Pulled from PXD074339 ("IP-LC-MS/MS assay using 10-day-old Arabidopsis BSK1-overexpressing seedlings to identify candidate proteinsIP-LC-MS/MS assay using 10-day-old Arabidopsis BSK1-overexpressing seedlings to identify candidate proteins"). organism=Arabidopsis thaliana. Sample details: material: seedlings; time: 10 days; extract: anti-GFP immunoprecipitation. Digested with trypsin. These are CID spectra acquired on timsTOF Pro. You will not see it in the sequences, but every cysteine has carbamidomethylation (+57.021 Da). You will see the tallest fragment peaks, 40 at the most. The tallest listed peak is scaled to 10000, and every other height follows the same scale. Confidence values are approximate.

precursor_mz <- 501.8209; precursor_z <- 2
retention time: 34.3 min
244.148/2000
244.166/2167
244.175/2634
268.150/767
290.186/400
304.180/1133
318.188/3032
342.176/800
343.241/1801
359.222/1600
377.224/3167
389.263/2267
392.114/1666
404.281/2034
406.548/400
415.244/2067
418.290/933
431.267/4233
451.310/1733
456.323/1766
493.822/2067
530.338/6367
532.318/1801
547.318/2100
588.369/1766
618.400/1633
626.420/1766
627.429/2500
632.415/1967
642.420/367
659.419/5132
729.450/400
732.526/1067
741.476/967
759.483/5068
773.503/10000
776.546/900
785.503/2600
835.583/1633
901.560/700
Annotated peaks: y(2) 244.166, y(3) 343.241, b(3) 377.224, int. FGLI 431.267, y(8)++ 451.310, y(4) 456.323, b(5) 547.318, y(6) 626.420, b(7)-H2O 741.476, b(7) 759.483, y(7) 773.503
Interpretation: TKFGLIVPK
Estimated probability: 0.98
PTMs: none | Theoretical neutral mass: 1001.6274 Da | Precursor error: -0.1 ppm | Intensity explained: 40% | Cleavages seen: 6 of 8 | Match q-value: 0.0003 | Protein: MA3 DOMAIN-CONTAINING TRANSLATION REGULATORY FACTOR 3 (MRF3, Q8W4Q4) | Protein's organism: Arabidopsis thaliana | Residues whose order the peaks leave open: G4-L5, P8-K9